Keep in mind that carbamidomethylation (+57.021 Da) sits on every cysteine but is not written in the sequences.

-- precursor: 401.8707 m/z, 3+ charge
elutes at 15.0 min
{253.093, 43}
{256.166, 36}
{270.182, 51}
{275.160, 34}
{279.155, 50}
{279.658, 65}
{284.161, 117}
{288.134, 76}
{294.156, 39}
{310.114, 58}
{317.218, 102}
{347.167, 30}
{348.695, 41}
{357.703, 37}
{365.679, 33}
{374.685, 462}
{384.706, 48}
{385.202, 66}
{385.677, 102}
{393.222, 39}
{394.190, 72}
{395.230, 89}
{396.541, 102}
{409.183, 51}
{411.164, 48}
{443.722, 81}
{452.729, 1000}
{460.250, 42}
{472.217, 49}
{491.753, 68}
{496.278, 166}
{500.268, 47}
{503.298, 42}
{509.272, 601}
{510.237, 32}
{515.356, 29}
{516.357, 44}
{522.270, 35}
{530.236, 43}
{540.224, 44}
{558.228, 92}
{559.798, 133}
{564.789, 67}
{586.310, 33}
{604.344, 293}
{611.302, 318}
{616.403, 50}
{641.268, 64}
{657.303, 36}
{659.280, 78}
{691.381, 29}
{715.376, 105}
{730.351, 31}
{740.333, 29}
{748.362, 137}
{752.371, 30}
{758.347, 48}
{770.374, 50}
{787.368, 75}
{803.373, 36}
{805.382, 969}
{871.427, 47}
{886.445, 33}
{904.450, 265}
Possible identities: {"EGLMEGLGELR": "30%"}
Fragment assignments: 443.722 (y8-H2O^2+); 452.729 (y8^2+); 500.268 (y9-H2O^2+); 509.272 (y9^2+); 730.351 (b7); 787.368 (b8); 886.445 (y8-H2O); 904.450 (y8)
Probable second peptide in the scan: STLVGHDTFTK [z=3] - 395.230 (y3); 496.278 (y4); 611.302 (y5); 748.362 (y6); 805.382 (y7)

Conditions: The sample originates from Myxococcus xanthus. The sample: material: cells; treatment: biotin 100 µM and cephalexin 35 µg/ml; time: 4 h; medium: 1% CTT liquid medium; extract: streptavidin enrichment of biotinylated proteins, on-bead tryptic digest. Protease used: trypsin. Spectra from Orbitrap Exploris 480, fragmentation method HCD.